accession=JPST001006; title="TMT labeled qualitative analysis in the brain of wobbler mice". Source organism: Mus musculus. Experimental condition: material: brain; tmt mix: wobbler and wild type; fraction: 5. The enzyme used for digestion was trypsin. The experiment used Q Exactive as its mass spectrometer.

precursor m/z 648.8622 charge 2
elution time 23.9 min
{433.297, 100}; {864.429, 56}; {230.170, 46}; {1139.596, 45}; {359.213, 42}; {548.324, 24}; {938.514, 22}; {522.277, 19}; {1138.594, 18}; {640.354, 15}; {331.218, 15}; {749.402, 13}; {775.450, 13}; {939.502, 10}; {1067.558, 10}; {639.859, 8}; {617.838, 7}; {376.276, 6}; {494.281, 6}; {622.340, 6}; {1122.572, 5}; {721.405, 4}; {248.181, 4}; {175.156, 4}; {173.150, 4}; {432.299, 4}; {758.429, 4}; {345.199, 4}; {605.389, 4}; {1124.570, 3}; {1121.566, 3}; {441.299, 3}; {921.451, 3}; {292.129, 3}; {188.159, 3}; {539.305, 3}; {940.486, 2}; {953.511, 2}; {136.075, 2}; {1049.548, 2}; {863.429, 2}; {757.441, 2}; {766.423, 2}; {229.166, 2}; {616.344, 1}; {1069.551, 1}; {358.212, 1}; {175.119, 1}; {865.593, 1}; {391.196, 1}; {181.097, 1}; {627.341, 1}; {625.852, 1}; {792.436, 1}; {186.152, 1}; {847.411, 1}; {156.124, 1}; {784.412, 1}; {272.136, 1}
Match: [TMT6plex]-EYQVN[Deamidated]GK[TMT6plex] [95%]
Molecular formula: C52[13C]8H95N11[15N]2O18
Calculated monoisotopic mass: 1295.7127 Da
Intensity explained: 71%
Cleavages seen: 5 of 6
Order taken from the database: Q3-V4
Fragment ions: {"immonium Y": 136.075, "whole tag": 230.170, "int(YQ)": 292.129, "a1": 331.218, "b1": 359.213, "y1": 376.276, "int(YQV)": 391.196, "y2": 433.297, "a2": 494.281, "b2": 522.277, "y3": 548.324, "a3": 622.340, "prec-H2O++": 639.859, "prec-NH3++": 640.354, "a4": 721.405, "b4": 749.402, "y5-NH3": 758.429, "y5": 775.450, "b5-NH3": 847.411, "b5": 864.429, "b6": 921.451, "y6": 938.514}